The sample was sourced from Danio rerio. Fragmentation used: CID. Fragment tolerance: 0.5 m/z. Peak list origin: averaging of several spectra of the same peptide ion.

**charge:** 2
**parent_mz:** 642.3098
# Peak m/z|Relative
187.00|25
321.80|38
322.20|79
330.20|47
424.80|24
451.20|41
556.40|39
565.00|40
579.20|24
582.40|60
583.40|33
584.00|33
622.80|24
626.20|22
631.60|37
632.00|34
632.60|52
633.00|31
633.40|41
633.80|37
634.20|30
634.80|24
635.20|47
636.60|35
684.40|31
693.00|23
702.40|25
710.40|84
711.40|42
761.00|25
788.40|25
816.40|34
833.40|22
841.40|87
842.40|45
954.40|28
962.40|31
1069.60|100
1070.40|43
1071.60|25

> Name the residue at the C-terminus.
Arginine, R.

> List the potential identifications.
TLDLMQMEFR 0.99

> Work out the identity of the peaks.
1069.60 (y8); 841.40 (y6); 710.40 (y5); 322.20 (y2); 582.40 (y4); 330.20 (b3); 842.40 (y6 M+1); 1070.40 (y8 M+1); 711.40 (y5 M+1); 451.20 (y3); 962.40 (b8); 684.40 (b6-H2O); 954.40 (y7); 702.40 (b6); 187.00 (a2); 833.40 (b7)